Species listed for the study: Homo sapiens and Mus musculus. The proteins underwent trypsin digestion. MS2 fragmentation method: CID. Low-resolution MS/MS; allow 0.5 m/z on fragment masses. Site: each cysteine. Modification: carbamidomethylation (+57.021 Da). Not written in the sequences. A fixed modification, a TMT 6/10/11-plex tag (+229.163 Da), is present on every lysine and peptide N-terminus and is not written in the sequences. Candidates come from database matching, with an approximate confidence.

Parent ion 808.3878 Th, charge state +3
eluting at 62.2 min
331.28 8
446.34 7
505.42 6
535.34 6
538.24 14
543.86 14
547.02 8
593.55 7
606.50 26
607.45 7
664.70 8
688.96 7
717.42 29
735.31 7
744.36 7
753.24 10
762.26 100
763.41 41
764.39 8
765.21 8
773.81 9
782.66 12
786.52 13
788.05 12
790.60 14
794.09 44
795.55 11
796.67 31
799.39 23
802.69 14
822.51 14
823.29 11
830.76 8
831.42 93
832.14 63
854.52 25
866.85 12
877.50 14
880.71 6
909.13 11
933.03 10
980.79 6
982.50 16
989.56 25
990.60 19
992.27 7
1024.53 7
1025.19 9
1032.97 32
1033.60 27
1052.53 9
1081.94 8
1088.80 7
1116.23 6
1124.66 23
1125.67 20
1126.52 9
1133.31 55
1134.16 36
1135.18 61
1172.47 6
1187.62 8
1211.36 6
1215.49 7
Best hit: ETFGVNNTVYGIDAMNPSSR plus a sodium ion in place of a proton (+21.982 Da), site not determined - 40%
Neutral mass: 2422.142 Da
Ions assigned: a1 or y3-18 331.28, y4 446.34, y10^2 535.34, b8^2 547.02, y7-18 744.36, y7 762.26, y14^2 773.81, precursor-18^3 802.69, y15^2 830.76, b14^2 866.85, b6 877.50, y16^2 880.71, y17^2 909.13, y18^2 982.50, b16^2 989.56, y19^2 1032.97, b19-18^2 1116.23, y11-17 1215.49